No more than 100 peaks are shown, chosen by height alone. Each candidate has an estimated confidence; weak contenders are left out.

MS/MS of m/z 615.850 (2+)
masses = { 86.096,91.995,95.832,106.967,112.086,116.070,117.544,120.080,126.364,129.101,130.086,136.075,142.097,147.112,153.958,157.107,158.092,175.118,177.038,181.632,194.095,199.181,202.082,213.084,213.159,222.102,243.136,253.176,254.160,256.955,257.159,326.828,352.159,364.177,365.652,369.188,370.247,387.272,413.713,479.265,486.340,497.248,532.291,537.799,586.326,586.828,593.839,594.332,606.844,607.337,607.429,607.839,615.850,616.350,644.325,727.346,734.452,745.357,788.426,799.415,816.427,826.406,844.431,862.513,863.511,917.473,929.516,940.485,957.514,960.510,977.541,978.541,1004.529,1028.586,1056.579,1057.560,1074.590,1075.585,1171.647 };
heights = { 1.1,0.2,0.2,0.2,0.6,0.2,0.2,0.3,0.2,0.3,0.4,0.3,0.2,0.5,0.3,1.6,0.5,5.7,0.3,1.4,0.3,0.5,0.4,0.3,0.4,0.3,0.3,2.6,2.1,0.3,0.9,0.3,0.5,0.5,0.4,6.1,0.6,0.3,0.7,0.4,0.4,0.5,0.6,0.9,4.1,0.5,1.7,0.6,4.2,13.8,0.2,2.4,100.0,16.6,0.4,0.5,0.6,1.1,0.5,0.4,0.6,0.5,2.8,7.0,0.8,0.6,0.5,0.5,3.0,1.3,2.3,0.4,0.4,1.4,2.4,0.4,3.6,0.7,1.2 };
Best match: RPDQFTVLVR - 99%
PTMs: none; Elemental formula: C55H91N17O15; Calculated monoisotopic mass: 1229.6881 Da; Matched intensity: 90%; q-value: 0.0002
Explained peaks: immonium L/I 86.096, immonium R-NH3 112.086, immonium F 120.080, y_1-H2O 157.107, y_1-NH3 158.092, y_1 175.118, VL internal 213.159, b_2 254.160, y_2-NH3 257.159, b_3-NH3 352.159, b_6-H2O(2+) 364.177, b_3 369.188, y_3-NH3 370.247, y_3 387.272, b_7-H2O(2+) 413.713, b_8(2+) 479.265, y_4 486.340, b_4 497.248, y_9(2+) 537.799, precursor-H2O(2+) 606.844, precursor-NH3(2+) 607.337, precursor-NH3(2+)+i 607.839, precursor(2+) 615.850, precursor(2+)+i 616.350, b_5 644.325, b_6-H2O 727.346, y_6 734.452, b_6 745.357, b_7-H2O 826.406, b_7 844.431, y_7 862.513, y_7+i 863.511, a_8 929.516, b_8-NH3 940.485, b_8 957.514, y_8-NH3 960.510, y_8 977.541, y_8+i 978.541, a_9 1028.586, b_9 1056.579, y_9-NH3 1057.560, y_9 1074.590, y_9+i 1075.585

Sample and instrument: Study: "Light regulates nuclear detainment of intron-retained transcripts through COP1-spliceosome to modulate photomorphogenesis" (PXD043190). Organism(s): Arabidopsis thaliana. The sample: genotype: DCS3 overexpression (HA tag); treatment: immunoprecipitation bait DCS3 (HA tag). Proteolysis was carried out with trypsin. Which instrument and fragmentation? Orbitrap Fusion and HCD.